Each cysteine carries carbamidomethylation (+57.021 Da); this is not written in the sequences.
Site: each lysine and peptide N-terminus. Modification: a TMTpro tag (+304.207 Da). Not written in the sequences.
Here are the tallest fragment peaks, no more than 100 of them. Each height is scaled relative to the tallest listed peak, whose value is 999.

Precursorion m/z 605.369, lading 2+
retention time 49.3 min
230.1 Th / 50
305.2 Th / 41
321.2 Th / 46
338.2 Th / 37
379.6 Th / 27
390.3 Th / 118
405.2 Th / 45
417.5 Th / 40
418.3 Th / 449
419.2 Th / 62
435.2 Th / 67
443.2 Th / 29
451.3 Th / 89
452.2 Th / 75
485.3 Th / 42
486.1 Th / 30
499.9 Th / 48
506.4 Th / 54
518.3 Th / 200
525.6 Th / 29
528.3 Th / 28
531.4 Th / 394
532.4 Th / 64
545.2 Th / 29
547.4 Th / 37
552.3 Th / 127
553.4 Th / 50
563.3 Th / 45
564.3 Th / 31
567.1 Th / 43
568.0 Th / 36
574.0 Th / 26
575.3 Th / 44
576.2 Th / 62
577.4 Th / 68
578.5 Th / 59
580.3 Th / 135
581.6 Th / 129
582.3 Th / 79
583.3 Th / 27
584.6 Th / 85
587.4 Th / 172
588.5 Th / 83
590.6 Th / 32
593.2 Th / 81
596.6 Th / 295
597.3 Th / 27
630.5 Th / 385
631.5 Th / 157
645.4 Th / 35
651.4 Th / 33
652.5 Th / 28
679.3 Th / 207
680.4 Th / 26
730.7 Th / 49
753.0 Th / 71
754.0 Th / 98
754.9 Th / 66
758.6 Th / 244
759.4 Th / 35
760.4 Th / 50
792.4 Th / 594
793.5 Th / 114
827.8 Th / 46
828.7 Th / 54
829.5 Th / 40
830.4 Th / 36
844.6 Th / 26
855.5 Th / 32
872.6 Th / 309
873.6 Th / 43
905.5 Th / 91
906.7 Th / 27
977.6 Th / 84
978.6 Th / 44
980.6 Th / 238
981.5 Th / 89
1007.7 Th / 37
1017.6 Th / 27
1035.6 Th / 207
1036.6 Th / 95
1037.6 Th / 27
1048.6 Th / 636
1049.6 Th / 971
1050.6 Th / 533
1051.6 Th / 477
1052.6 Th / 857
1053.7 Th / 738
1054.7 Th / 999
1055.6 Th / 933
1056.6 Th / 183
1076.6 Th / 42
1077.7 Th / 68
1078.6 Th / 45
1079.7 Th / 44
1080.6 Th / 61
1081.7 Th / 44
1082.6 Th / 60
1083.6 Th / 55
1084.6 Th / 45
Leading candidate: LLVQNYR
Estimated probability: 99%
Competing matches: none found
Calculated mass: 1208.7202 Da
Explained intensity: 29%
Protein: Carbonic anhydrase 14 (CA14, Q9ULX7)
Residues: 258-264
Protein's organism: Homo sapiens
Precursor neutral mass: 1208.723 Da
Fragment assignments:
ion	m/z
y2-NH3	321.2
y2	338.2
a1	390.3
b1	418.3
b1 13C	419.2
y3-NH3	435.2
b2	531.4
b2 13C	532.4
y4-NH3	563.3
y4	580.3
prec-H2O++	596.6
b3	630.5
b3 13C	631.5
y5	679.3
y5 13C	680.4
b4	758.6
y6	792.4
y6 13C	793.5
b5-NH3	855.5
b5	872.6
b5 13C	873.6
a6	1007.7
b6-H2O	1017.6
b6	1035.6
b6 13C	1036.6

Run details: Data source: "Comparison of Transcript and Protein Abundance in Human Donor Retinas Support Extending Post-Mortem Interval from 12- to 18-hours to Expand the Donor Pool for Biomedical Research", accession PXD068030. Organism: Homo sapiens. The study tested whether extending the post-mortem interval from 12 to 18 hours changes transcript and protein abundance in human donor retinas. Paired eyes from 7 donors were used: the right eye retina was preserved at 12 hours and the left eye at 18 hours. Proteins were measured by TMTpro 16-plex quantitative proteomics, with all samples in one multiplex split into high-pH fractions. Sample conditions: material: retina (macular punch inferior to fovea); mixed in multiplex: post-mortem interval 12 h and 18 h, 7 donors; fraction: high pH fraction 30% acetonitrile. Enzyme: trypsin. Instrument used: Orbitrap Eclipse. Fragmentation used: CID. MS2 resolution: low (0.5 m/z tolerance).